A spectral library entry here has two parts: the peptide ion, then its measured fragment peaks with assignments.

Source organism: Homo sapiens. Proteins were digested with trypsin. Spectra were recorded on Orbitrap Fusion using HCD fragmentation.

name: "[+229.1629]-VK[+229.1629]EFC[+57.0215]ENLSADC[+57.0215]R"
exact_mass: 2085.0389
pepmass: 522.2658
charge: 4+
mz: [120.080,133.043,158.092,175.118,183.112,199.071,226.082,226.271,230.170,277.163,294.145,318.122,329.237,335.148,343.750,394.273,407.770,408.272,433.151,450.174,467.808,473.323,481.310,481.807,490.321,516.316,539.823,547.824,561.820,563.334,580.841,608.244,612.343,626.342,661.363,669.365,680.350,683.363,721.323,835.375]
relInt: [189,254,74,206,62,50,51,105,209,116,57,132,68,999,187,153,53,795,47,148,271,87,66,710,172,320,56,415,362,54,60,586,287,358,59,145,53,410,67,57]
annotation: ["Imm-F","Imm-C(cam)","y(1)-NH3","y(1)",null,null,null,null,"intact tag",null,null,"y(2)-NH3","b(1)","y(2)","b(2)^2+",null,null,"b(3)^2+","y(3)-NH3","y(3)",null,null,null,"b(4)^2+",null,null,null,null,"b(5)^2+",null,null,"y(5)",null,"b(6)^2+",null,null,null,"b(7)^2+","y(6)","y(7)"]
Match confidence: 99%

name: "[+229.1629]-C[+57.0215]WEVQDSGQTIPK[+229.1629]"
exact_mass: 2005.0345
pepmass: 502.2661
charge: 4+
mz: [120.081,133.043,136.075,143.118,175.119,183.112,186.087,212.103,213.087,226.271,230.170,237.167,244.093,259.105,274.645,316.666,359.212,362.204,363.702,370.136,376.276,390.201,409.207,472.296,473.328,489.323,541.316,576.274,604.326,632.328,677.331,705.321,732.388,760.385,776.389,789.408,804.388,817.406,932.454,1047.476]
relInt: [34,61,32,42,48,33,54,43,59,148,256,180,61,36,105,118,70,35,68,33,240,127,70,142,999,64,56,198,48,158,49,432,38,87,44,32,212,450,49,61]
annotation: [null,"Imm-C(cam)",null,null,null,null,"GQ internal",null,null,null,"intact tag","y(2)^2+","QD internal",null,null,null,null,"a(1)",null,null,"y(1)","b(1)",null,null,"y(2)",null,null,"b(2)",null,null,"a(3)","b(3)",null,null,null,null,"b(4)",null,"b(5)","b(6)"]
Match confidence: 99%